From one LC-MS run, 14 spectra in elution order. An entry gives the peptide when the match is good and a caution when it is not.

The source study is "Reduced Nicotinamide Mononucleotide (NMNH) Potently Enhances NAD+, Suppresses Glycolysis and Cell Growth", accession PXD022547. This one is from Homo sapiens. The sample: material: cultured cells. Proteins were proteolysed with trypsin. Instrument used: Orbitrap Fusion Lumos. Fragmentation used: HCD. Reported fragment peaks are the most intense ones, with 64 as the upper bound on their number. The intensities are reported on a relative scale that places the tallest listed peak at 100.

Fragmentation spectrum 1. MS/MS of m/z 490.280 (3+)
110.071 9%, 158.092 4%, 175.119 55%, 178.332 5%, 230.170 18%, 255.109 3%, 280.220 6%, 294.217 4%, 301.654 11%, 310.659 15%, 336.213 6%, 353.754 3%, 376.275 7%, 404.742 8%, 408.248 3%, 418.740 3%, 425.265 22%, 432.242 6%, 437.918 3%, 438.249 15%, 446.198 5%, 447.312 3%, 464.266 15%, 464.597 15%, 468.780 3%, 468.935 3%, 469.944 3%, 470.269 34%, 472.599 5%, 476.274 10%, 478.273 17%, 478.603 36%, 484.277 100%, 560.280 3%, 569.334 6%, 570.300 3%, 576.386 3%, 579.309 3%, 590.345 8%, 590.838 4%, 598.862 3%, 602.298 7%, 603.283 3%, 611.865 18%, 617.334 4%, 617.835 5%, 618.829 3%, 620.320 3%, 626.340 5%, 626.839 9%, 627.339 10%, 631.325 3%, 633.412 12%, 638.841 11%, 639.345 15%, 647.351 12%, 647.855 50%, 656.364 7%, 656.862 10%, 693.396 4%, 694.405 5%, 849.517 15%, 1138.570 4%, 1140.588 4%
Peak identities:
158.092,y1-NH3
175.119,y1
230.170,tag ion
294.217,b1^2+
301.654,y5-H2O^2+
310.659,y5^2+
425.265,b3^2+
446.198,internal DSSR
468.780,b4^2+
484.277,precursor-H2O^3+
590.345,b6^2+
602.298,y5-H2O
603.283,y5-NH3
620.320,y5
639.345,b7-NH3^2+
647.855,b7^2+
849.517,b3
Proposed peptides:
1) [TMT6plex]-K[TMT6plex]FDSSRDR | 95%
Calculated mass: 1467.8200 Da
Explained intensity: 47%
Stretches of unproven order: F2-D3, S5-R6

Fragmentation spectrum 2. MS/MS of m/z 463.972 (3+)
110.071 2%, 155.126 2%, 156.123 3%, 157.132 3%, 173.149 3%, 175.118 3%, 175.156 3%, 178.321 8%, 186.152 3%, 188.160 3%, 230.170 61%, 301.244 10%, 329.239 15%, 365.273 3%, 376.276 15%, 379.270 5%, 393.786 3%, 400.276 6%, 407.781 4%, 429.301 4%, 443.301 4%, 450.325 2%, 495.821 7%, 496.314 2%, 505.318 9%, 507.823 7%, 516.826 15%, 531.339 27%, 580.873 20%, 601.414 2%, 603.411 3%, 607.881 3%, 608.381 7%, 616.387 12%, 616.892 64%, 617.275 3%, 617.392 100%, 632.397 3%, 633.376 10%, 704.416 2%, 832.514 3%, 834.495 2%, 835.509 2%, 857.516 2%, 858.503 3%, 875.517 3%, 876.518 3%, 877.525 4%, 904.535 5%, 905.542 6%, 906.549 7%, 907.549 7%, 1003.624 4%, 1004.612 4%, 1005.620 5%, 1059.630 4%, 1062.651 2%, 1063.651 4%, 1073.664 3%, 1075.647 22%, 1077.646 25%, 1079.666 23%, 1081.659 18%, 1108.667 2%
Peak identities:
230.170,tag ion
301.244,a1
329.239,b1
376.276,y1
400.276,b2
443.301,b5^2+
495.821,y5^2+
505.318,y2
507.823,b6^2+
531.339,y6^2+
Proposed peptides:
1) [TMT6plex]-VAAGK[TMT6plex]EK[TMT6plex] | 80%

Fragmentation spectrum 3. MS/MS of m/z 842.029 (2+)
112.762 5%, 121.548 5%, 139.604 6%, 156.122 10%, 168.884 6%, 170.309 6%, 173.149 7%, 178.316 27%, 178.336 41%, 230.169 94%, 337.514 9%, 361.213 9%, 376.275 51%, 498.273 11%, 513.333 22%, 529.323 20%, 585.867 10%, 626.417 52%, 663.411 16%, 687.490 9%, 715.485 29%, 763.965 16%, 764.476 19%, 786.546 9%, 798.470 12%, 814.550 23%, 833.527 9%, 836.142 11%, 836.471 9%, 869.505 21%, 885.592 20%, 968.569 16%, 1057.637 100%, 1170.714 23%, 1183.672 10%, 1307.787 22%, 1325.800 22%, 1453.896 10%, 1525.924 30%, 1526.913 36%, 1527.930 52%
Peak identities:
230.169,tag ion
376.275,y1
513.333,y2
529.323,b6^2+
585.867,b7^2+
626.417,y3
663.411,y8^2+
687.490,a2
715.485,b2
798.470,y5
814.550,b3
869.505,y6
885.592,b4
968.569,y7
1057.637,b6
1170.714,b7
1307.787,b8
Proposed peptides:
1) [TMT6plex]-QK[TMT6plex]VAGDLHK[TMT6plex] | 99%
Calculated mass: 1682.0448 Da
Explained intensity: 59%
Stretches of unproven order: G5-D6

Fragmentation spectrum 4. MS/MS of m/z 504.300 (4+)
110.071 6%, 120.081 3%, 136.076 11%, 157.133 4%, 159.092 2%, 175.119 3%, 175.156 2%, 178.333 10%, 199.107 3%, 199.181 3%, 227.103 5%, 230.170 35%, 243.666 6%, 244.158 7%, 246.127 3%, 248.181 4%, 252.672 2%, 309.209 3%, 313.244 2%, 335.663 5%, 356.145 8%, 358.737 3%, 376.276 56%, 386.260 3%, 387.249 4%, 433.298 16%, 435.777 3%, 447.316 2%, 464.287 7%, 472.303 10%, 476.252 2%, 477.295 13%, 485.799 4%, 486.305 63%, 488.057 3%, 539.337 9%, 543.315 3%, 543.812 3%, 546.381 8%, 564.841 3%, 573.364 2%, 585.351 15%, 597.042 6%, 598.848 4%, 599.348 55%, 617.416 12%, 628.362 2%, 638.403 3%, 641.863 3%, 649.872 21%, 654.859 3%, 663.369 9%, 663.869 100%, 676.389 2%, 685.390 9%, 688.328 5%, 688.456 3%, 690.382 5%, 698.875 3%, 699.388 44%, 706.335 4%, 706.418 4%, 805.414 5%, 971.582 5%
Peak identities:
199.107,internal PT
227.103,internal PE
230.170,tag ion
244.158,y2-NH3^2+
252.672,y2^2+
309.209,y3^2+
356.145,internal PEE
358.737,b2^2+
376.276,y1
387.249,b3^2+
435.777,b4^2+
477.295,b5-H2O^2+
486.305,b5^2+
599.348,b7^2+
617.416,y3
649.872,y10^2+
654.859,b8-H2O^2+
663.869,b8^2+
688.456,y4
690.382,b9-H2O^2+
699.388,b9^2+
971.582,b5
Proposed peptides:
1) [TMT6plex]-EK[TMT6plex]GPTPEEAIQK[TMT6plex] | 99%
Calculated mass: 2013.1715 Da
Explained intensity: 68%
Stretches of unproven order: E1-K2, P6-E7

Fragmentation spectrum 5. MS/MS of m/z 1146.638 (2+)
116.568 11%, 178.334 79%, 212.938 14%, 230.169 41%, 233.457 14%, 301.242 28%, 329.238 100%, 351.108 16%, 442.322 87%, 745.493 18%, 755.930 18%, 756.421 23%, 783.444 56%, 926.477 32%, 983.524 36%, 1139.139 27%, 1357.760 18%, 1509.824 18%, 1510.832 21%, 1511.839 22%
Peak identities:
230.169,tag ion
301.242,a1
329.238,b1
442.322,b2
745.493,y4
783.444,b5
1509.824,y12
1510.832,y12 13C
1511.839,y12 13C2
Proposed peptides:
1) [TMT6plex]-VIPEDGPAAQNPENVK[TMT6plex]R | 90%
Calculated mass: 2291.2639 Da
Explained intensity: 58%
Stretches of unproven order: P3-D5, G6-E13, N14-R17

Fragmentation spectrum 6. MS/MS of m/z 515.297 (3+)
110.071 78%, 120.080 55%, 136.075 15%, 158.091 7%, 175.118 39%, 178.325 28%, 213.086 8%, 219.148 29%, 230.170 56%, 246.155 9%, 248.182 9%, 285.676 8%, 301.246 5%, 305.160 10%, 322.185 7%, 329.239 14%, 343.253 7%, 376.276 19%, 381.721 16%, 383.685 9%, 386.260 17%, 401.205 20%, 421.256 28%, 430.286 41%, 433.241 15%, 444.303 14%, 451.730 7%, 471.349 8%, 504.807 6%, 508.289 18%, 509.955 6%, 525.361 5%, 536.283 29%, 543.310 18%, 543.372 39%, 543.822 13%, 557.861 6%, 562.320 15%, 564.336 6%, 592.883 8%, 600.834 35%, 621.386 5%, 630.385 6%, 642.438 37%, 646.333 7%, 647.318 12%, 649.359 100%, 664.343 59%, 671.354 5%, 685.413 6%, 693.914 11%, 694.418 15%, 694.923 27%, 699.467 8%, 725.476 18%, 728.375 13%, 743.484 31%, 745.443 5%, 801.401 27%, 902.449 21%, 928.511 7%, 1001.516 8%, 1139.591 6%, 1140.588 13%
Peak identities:
110.071,immonium H
120.080,immonium F
158.091,y1-NH3
175.118,y1
230.170,tag ion
301.246,a1
305.160,y2-NH3
322.185,y2
329.239,b1
401.205,y6^2+
421.256,y3
430.286,b2
451.730,y7^2+
504.807,b7^2+
525.361,b3-H2O
536.283,y4
543.372,b3
562.320,b8^2+
642.438,b4
646.333,y5-H2O
647.318,y5-NH3
664.343,y5
725.476,b5-H2O
743.484,b5
801.401,y6
902.449,y7
1001.516,y8
Proposed peptides:
1) [TMT6plex]-VTIVTHQDVFR | 99%
Calculated mass: 1542.8721 Da
Explained intensity: 55%
Stretches of unproven order: none

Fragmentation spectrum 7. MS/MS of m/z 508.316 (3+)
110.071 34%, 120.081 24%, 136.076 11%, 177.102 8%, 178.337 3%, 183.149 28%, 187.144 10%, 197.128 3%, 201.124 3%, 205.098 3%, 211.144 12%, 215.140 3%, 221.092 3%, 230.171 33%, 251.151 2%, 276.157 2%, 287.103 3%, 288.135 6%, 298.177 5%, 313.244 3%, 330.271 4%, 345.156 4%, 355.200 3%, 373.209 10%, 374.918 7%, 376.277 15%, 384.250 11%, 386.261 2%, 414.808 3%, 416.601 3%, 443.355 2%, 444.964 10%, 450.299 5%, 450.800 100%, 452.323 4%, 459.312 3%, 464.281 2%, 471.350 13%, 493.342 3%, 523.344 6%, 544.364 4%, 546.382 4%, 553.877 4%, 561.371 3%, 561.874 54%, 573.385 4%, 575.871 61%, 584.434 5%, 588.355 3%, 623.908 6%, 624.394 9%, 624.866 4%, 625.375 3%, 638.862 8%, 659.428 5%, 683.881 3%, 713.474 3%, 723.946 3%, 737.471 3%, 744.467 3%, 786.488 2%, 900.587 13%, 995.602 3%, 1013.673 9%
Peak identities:
110.071,immonium H
230.171,tag ion
276.157,y3
298.177,internal PLS
355.200,y4-H2O
373.209,y4
450.800,b4^2+
575.871,b6^2+
624.394,b7^2+
900.587,b4
1013.673,b5
Proposed peptides:
1) [TMT6plex]-VK[TMT6plex]VDLHPLSG | 90%
Calculated mass: 1521.9285 Da
Explained intensity: 45%
Stretches of unproven order: V1-D4, L8-G10

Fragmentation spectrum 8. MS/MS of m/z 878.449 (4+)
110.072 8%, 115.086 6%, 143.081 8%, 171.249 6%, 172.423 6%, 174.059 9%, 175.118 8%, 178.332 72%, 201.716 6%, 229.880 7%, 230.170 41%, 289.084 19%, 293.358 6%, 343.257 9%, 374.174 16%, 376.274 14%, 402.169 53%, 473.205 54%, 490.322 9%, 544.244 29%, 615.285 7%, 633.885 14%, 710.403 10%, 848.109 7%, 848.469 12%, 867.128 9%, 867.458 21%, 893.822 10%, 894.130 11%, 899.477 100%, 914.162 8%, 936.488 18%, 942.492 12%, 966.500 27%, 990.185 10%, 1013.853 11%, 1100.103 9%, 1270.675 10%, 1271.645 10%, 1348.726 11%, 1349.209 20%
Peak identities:
110.072,immonium H
115.086,internal AA-CO
143.081,internal AA
174.059,b1
230.170,tag ion
289.084,b2
374.174,a3
376.274,y1
402.169,b3
473.205,b4
544.244,b5
615.285,b6
848.109,y18^3+
867.128,y19^3+
867.458,y19^3+ 13C
899.477,y20^3+
942.492,y21^3+
1100.103,y14^2+
1348.726,y20^2+
Proposed peptides:
1) [Acetyl]-MDLAAAAEPGAGSQHLEVRDEVAEK[TMT6plex]C[Carbamidomethyl]QK[TMT6plex] | 90%
Calculated mass: 3509.7648 Da
Explained intensity: 59%
Stretches of unproven order: A11-Q14, H15-Q27

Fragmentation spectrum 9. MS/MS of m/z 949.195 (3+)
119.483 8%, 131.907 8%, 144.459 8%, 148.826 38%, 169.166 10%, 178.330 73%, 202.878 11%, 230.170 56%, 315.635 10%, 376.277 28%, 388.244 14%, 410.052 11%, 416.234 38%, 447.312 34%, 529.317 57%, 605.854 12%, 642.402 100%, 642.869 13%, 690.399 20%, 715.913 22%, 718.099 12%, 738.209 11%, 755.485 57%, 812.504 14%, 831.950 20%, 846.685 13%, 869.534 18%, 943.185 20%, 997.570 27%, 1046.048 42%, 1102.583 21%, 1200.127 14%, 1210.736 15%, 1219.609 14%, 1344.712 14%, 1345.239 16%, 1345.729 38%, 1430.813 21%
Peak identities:
230.170,tag ion
376.277,y1
388.244,a2
416.234,b2
447.312,y2
529.317,b3
605.854,y6^2+
642.402,b4
690.399,y4
715.913,y8^2+
755.485,b5
812.504,b6
831.950,y10^2+
869.534,b7
943.185,precursor-H2O^3+
997.570,b8
1046.048,y15^2+
1102.583,y16^2+
1200.127,b18^2+
1210.736,y6
1430.813,y8
Proposed peptides:
1) [TMT6plex]-GEILIGGQSVTMGYYK[TMT6plex]NEAK[TMT6plex] | 99%
Calculated mass: 2844.5664 Da
Explained intensity: 68%
Stretches of unproven order: G1-E2, S9-V10, T11-M12, G13-Y14, Y15-K16, N17-E18

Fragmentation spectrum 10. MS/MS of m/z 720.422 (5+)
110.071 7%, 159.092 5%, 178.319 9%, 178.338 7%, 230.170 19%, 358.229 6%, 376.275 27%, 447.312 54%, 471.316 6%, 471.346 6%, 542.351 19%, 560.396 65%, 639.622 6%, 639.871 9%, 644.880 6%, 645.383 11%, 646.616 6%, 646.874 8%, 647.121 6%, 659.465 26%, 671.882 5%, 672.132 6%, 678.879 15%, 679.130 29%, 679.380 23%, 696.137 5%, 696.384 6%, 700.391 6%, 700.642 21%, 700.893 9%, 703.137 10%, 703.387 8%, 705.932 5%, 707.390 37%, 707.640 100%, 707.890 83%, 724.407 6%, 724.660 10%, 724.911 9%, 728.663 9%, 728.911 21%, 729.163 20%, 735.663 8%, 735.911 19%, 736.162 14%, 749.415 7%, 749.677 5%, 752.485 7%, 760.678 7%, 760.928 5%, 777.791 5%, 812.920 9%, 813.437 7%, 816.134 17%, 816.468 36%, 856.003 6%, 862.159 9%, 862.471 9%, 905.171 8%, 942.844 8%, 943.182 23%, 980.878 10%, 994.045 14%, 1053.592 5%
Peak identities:
110.071,immonium H
159.092,immonium W
230.170,tag ion
358.229,b1
376.275,y1
447.312,y2
471.316,b2
542.351,b3
560.396,y3
659.465,y4
705.932,b8^2+
752.485,b5
777.791,b14^3+
816.134,b15^3+
816.468,b15^3+ 13C
942.844,b18^3+
943.182,b18^3+ 13C
1053.592,b7
Proposed peptides:
1) [TMT6plex]-QLAPIWDK[TMT6plex]LGETYK[TMT6plex]DHENIVIAK[TMT6plex] | 99%
Calculated mass: 3597.0742 Da
Explained intensity: 34%
Stretches of unproven order: P4-I5, W6-D7, L9-K14, H16-N18

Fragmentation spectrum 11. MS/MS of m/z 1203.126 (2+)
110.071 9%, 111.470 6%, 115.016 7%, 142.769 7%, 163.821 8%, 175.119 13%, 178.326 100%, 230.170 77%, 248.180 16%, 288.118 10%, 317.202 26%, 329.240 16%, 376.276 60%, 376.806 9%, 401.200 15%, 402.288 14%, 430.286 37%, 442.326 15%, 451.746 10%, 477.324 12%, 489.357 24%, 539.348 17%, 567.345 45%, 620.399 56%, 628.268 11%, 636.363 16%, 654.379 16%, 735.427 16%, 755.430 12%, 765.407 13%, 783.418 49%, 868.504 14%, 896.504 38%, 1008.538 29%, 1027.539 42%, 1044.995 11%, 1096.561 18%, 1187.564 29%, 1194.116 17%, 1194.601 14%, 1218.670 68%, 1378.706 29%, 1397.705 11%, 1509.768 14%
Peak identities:
110.071,immonium H
230.170,tag ion
317.202,b1
376.276,y1
402.288,a2
430.286,b2
489.357,y2
539.348,a3
567.345,b3
620.399,y3
636.363,b4-H2O
654.379,b4
735.427,y4
765.407,b5-H2O
783.418,b5
868.504,a6
896.504,b6
1008.538,y6
1027.539,b7
1187.564,b8
1194.116,precursor-H2O^2+
1194.601,precursor-NH3^2+
1218.670,y8
1378.706,y9
1397.705,b10
1509.768,y10
Proposed peptides:
1) [TMT6plex]-SLHSELMC[Carbamidomethyl]PIC[Carbamidomethyl]LDMLK[TMT6plex] | 99%
Calculated mass: 2404.2392 Da
Explained intensity: 72%
Stretches of unproven order: P9-I10, C11-L12

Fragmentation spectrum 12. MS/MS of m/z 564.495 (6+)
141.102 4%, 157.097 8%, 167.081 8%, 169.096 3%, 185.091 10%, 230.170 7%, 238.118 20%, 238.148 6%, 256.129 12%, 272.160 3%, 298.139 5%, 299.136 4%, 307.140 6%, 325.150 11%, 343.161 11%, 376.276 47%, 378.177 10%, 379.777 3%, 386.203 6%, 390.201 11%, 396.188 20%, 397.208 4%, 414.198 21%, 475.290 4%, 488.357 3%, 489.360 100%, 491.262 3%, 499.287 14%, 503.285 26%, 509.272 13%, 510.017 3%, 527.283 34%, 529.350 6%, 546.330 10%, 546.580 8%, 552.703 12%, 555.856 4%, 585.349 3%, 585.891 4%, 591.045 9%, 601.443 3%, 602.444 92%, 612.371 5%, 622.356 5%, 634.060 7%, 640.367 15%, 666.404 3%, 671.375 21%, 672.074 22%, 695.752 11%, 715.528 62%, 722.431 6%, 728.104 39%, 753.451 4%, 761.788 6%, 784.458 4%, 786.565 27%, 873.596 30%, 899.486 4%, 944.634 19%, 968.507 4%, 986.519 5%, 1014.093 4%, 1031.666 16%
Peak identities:
230.170,tag ion
379.777,y4^2+
390.201,b1
397.208,internal PALD
475.290,a2
503.285,b2
510.017,y9^3+
529.350,y7^2+
552.703,y10^3+
585.891,y8^2+
591.045,y11^3+
634.060,y12^3+
671.375,b4
672.074,y13^3+
695.752,y14^3+
728.104,y15^3+
761.788,y16^3+
784.458,b5
899.486,b6
968.507,b7-H2O
986.519,b7
Proposed peptides:
1) [TMT6plex]-C[Carbamidomethyl]IPALDSLTPANEDQK[TMT6plex]IGIEIIK[TMT6plex]R | 99%
Calculated mass: 3380.9310 Da
Explained intensity: 23%
Stretches of unproven order: P3-A4, G18-E20, I21-R24

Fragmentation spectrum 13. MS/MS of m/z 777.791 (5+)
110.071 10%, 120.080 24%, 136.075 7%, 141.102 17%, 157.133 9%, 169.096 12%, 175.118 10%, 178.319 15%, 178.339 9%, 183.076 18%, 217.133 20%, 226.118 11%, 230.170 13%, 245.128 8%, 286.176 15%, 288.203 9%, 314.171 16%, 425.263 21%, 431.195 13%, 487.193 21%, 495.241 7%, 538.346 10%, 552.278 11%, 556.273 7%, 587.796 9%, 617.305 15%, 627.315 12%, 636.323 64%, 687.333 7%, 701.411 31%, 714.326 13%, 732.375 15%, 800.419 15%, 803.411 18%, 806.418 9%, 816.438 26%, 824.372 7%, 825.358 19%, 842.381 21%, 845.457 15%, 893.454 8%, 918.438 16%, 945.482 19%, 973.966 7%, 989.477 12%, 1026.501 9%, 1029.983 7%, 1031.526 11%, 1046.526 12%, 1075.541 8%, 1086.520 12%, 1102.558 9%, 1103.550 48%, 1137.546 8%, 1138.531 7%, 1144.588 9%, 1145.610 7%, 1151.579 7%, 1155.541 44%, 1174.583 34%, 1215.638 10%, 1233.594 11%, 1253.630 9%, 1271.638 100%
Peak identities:
110.071,immonium H
120.080,immonium F
136.075,immonium Y
141.102,internal PA-CO
169.096,internal PA
175.118,y1
183.076,b2-H2O
217.133,internal PF-CO
226.118,internal PAG
230.170,tag ion
245.128,internal PF
286.176,a3
288.203,y2
314.171,b3
425.263,y3
431.195,internal DPFA
487.193,internal HSFD
538.346,y4
552.278,y9^2+
556.273,b5
587.796,y10^2+
627.315,y11-H2O^2+
636.323,y11^2+
701.411,y5
806.418,b7
816.438,y6
893.454,b8
945.482,y7
1046.526,y8
1086.520,y9-NH3
1103.550,y9
1155.541,b10
1174.583,y10
1253.630,y11-H2O
1271.638,y11
Proposed peptides:
1) [Acetyl]-SAIQNLHSFDPFADASK[TMT6plex]GDDLLPAGTEDYIHIR | 99%
Calculated mass: 3883.9220 Da
Explained intensity: 69%
Stretches of unproven order: S1-I3, Q4-N5, L6-H7, F9-D10, P11-L22

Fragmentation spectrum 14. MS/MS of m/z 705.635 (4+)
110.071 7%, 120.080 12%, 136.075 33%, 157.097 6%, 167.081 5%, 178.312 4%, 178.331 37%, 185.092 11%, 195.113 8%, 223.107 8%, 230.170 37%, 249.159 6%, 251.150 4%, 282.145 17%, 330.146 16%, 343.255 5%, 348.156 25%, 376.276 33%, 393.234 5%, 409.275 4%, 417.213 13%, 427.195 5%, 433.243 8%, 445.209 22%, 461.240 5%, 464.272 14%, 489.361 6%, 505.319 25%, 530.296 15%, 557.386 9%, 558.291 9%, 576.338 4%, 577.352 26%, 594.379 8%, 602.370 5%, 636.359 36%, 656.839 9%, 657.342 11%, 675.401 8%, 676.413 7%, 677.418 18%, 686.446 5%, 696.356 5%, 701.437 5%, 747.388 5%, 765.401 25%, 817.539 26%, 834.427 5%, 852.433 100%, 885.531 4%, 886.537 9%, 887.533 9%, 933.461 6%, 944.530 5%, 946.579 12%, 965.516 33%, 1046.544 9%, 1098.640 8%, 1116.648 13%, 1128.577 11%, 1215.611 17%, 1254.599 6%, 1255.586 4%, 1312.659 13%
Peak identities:
120.080,immonium F
136.075,immonium Y
157.097,internal PS-CO
167.081,internal PS-H2O
185.092,internal PS
195.113,internal PP
230.170,tag ion
282.145,internal PPS
330.146,internal PSY-H2O
343.255,b1
348.156,internal PSY
376.276,y1
445.209,internal PPSY
461.240,internal PSYI
505.319,y2
557.386,b3
558.291,internal PPSYI
636.359,y3
656.839,y9^2+
657.342,y9^2+ 13C
686.446,b4-H2O
696.356,y10-H2O^2+
747.388,y4-H2O
765.401,y4
817.539,b5
834.427,y5-H2O
852.433,y5
946.579,b6
965.516,y6
1116.648,b8-H2O
1128.577,y7
1215.611,y8
1312.659,y9
Proposed peptides:
1) [TMT6plex]-ILTFLESTYIPPSYISEMEK[TMT6plex] | 99%
Calculated mass: 2818.5120 Da
Explained intensity: 68%
Stretches of unproven order: L2-T3, F4-L5, S7-P11